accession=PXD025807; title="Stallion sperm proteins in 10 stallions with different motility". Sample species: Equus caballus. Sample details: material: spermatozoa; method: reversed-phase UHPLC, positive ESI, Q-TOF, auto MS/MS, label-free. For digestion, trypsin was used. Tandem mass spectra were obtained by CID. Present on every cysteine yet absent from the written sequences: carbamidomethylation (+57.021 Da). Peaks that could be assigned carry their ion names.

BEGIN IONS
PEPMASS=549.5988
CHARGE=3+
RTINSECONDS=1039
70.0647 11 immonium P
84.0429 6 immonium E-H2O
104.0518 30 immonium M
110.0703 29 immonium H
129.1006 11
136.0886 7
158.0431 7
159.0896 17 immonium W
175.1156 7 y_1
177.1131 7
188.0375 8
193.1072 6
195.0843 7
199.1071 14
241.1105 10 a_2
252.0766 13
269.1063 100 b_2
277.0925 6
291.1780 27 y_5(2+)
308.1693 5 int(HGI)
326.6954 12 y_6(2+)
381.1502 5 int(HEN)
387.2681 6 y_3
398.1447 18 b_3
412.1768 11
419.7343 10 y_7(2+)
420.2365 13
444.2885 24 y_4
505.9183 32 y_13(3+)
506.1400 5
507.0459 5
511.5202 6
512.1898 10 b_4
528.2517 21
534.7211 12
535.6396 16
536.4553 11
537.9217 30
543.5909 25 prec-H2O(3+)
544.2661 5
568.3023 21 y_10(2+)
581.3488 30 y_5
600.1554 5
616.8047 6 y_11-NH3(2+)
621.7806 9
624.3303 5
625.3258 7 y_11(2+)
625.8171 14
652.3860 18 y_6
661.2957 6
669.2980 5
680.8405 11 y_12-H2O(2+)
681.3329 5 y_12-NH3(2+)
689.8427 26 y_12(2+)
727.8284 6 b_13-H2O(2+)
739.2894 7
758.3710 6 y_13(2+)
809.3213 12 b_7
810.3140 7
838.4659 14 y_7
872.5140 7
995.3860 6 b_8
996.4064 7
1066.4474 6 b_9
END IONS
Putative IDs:
1. MHENPEAWAHGIVR, 0.99
Modified residues: none
Chemical formula: C72H107N23O20S
Precursor error: -2.3 ppm
Intensity explained: 66%
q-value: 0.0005
Source protein: 5'-nucleotidase, cytosolic IB (NT5C1B, F7AJ59)
Measured neutral mass: 1645.775 Da